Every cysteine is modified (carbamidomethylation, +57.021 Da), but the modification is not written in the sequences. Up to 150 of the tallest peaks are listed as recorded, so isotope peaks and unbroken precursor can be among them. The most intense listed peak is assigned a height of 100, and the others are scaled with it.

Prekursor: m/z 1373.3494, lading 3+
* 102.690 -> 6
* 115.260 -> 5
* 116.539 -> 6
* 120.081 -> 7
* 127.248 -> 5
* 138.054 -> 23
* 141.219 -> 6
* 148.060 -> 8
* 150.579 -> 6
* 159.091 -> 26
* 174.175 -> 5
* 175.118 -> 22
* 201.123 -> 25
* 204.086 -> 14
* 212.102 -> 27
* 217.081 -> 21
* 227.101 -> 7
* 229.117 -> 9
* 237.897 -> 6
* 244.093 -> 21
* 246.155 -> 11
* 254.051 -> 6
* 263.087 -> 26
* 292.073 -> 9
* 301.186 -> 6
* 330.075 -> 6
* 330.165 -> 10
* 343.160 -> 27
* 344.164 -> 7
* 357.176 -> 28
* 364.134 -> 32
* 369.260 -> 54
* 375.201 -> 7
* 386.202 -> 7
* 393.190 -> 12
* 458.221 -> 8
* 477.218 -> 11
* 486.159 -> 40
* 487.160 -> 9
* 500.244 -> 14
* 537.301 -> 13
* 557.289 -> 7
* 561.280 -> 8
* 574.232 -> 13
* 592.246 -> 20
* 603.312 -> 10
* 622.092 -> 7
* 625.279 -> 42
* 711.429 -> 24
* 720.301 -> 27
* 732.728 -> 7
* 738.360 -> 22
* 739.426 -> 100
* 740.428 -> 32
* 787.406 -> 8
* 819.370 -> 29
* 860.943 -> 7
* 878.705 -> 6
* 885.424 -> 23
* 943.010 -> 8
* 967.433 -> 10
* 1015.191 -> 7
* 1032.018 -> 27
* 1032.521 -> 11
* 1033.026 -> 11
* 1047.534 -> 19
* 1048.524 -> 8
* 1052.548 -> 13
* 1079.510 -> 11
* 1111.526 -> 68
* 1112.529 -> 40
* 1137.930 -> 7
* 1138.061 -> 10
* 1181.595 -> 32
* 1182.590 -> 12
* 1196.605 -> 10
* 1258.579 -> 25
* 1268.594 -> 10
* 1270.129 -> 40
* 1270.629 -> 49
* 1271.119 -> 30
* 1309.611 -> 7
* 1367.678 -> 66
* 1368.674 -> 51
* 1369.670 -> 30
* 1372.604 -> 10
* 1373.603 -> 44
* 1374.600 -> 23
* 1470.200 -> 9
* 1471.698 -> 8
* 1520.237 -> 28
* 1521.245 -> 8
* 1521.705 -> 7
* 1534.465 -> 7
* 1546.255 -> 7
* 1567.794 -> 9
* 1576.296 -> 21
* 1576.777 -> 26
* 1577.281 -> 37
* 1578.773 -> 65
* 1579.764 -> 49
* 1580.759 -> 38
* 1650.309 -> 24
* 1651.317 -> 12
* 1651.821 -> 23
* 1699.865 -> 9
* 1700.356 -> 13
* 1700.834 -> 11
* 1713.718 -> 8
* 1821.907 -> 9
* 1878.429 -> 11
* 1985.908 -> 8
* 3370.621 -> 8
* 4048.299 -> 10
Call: RVLPCIPSEEWPNPPTLQEAGLSHTEVLFVQDLTDE via the M+1 peak (0.85)
Elemental formula: C183H282N46O60S | Intensity explained: 47% | Organism: Homo sapiens | Order not shown by the fragments: R1-L3, P4-I6, P7-E9, P12-N13, P14-E26
Assignments: 120.081 (b(2)-NH3^2), 148.060 (y(1)), 159.091 (W immonium), 263.087 (y(2)), 330.165 (int. TEV), 343.160 (int. VQD), 344.164 (int. VQD 13C), 357.176 (int. QDL), 364.134 (y(3)), 369.260 (b(3)), 375.201 (int. FVQ), 458.221 (int. QDLT), 477.218 (y(4)), 537.301 (int. PPTLQ), 574.232 (y(5)-H2O), 592.246 (y(5)), 711.429 (a(6)), 720.301 (y(6)), 739.426 (b(6)), 740.428 (b(6) 13C), 819.370 (y(7)), 1052.548 (b(9)), 1079.510 (y(9)), 1181.595 (b(10)), 1182.590 (b(10) 13C), 1270.129 (y(23)^2), 1270.629 (y(23)^2 13C), 1367.678 (b(11)), 1368.674 (b(11) 13C), 1369.670 (b(11) 13C2), 1470.200 (b(26)^2), 1567.794 (b(28)-NH3^2), 1576.296 (b(28)^2), 1578.773 (b(13)), 1579.764 (b(13) 13C), 1580.759 (b(13) 13C2), 1985.908 (y(18)-NH3)

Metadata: Sample: Homo sapiens. The sample: method: strong cation exchange fractionation; extract: strong cation exchange peptide fraction; fraction: SCX fraction X. How were the ions fragmented? By HCD.